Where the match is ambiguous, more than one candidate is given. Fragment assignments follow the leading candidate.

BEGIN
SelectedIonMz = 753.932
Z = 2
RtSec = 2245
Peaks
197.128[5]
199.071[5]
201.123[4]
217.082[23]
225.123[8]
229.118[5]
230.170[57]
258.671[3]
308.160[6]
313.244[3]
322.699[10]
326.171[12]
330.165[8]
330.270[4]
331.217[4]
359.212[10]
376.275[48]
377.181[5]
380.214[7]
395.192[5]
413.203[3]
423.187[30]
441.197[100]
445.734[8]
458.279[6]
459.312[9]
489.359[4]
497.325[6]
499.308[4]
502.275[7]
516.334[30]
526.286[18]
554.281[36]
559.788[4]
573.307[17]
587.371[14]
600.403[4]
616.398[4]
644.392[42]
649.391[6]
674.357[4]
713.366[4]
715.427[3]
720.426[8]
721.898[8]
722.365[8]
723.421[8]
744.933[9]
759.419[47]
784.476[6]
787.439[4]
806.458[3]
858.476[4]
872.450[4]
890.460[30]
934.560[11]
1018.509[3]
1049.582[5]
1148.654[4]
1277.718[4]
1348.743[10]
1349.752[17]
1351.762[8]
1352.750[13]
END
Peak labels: {"376.275": "y1", "489.359": "y2", "649.391": "y3", "720.426": "y4", "934.560": "y6", "1049.582": "y7", "1148.654": "y8", "359.212": "b1", "458.279": "b2", "573.307": "b3", "674.357": "b4", "787.439": "b5", "858.476": "b6", "1018.509": "b7", "331.217": "a1", "744.933": "p-H2O++", "230.170": "intact tag"}
Interpretation: [+229.1629]-EVDTLAC[+57.0215]LK[+229.1629]
Conf.: 99%
Modified residues: a TMT 6/10/11-plex tag on the N-terminus, carbamidomethylation on C7 and a TMT 6/10/11-plex tag on K9
Chemical formula: C60[13C]8H117N13[15N]2O20S
Backbone bonds with an ion: 8 of 8
Protein match: MBL fold metallo-hydrolase (E8L03_03655, A0ABX6NCK7)
Residues: 893-901
Taxon: Oceanidesulfovibrio marinus
Precursor neutral mass: 1505.849 Da
Order not shown by the fragments: none

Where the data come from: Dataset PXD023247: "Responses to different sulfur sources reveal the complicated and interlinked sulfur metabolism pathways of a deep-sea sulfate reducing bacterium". Sample from Oceanidesulfovibrio marinus. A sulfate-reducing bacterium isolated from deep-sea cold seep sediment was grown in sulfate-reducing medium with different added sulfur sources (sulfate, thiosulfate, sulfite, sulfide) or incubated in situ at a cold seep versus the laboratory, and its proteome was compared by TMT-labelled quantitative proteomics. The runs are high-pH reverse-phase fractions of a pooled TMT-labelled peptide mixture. Sample details: run type: fraction series; strain: CS1; material: cells. Protein cleavage by trypsin. Tandem mass spectra were obtained on Q Exactive Plus by means of HCD fragmentation.